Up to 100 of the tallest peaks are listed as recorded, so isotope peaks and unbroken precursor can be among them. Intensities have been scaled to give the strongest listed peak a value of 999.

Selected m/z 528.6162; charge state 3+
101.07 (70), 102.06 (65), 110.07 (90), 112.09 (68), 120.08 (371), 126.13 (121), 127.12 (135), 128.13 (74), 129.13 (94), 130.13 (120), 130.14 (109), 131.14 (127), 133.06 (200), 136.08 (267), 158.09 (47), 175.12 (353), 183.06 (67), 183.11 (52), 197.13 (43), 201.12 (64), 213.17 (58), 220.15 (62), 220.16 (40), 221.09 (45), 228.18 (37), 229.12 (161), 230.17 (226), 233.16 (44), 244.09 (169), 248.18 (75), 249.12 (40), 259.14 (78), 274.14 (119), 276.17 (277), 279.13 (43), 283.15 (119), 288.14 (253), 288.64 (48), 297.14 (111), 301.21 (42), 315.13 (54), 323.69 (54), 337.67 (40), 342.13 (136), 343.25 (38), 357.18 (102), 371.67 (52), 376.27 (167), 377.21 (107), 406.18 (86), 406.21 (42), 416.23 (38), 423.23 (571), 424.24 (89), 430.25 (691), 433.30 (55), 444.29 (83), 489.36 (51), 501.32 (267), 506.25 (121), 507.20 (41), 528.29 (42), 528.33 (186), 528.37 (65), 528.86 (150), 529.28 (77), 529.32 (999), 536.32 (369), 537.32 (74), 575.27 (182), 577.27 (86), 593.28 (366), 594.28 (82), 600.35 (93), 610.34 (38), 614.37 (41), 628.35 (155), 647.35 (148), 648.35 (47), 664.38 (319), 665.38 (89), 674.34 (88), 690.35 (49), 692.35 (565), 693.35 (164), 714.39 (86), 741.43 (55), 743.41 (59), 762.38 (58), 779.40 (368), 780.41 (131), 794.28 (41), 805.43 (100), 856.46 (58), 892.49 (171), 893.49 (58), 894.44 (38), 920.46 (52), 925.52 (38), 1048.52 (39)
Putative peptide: [TMT6plex]-M[Oxidation]ESVLDQLFTR (prob. 99%)
PTMs: a TMT 6/10/11-plex tag on the N-terminus and oxidation on M1
Chemical formula: C66[13C]4H115N16[15N]O22S
Error: +2.5 ppm
Explained intensity: 58%
Bonds covered: 10 of 10
Protein: Cyclic nucleotide-binding domain-containing protein (E8L03_01095, A0ABX6NDD5)
Location: 129-139
Measured neutral mass: 1582.827 Da
Specificity: one end was not made by the enzyme
Fragment assignments: 101.07 imm Q | 102.06 imm E | 112.09 imm R-NH3 | 120.08 imm F | 126.13 reporter ion | 127.12 reporter ion | 128.13 reporter ion | 129.13 reporter ion | 130.13 reporter ion | 130.14 reporter ion | 131.14 reporter ion | 158.09 y1-NH3+ | 175.12 y1+ | 201.12 int(LD-CO) | 229.12 int(LD) | 230.17 cleaved tag | 244.09 int(DQ) | 249.12 int(FT) | 259.14 y2-NH3+ | 276.17 y2+ | 323.69 y5-H2O++ | 357.18 int(LDQ) | 377.21 b1+ | 406.21 y3-NH3+ | 423.23 y3+ | 424.24 y3+ M+1 | 506.25 b2+ | 529.28 b3-CH4SO+ | 536.32 y4+ | 537.32 y4+ M+1 | 575.27 b3-H2O+ | 593.28 b3+ | 594.28 b3+ M+1 | 628.35 b4-CH4SO+ | 647.35 y5-NH3+ | 648.35 y5-NH3+ M+1 | 664.38 y5+ | 665.38 y5+ M+1 | 674.34 b4-H2O+ | 692.35 b4+ | 693.35 b4+ M+1 | 741.43 b5-CH4SO+ | 762.38 y6-NH3+ | 779.40 y6+ | 780.41 y6+ M+1 | 805.43 b5+ | 856.46 b6-CH4SO+ | 892.49 y7+ | 893.49 y7+ M+1 | 920.46 b6+ | 1048.52 b7+

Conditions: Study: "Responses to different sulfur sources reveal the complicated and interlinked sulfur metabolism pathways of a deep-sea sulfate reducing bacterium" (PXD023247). Organism: Oceanidesulfovibrio marinus. Recorded for this sample: run type: fraction series; strain: CS1; material: cells. Digestion protease: trypsin. Data were collected with HCD fragmentation on Q Exactive Plus.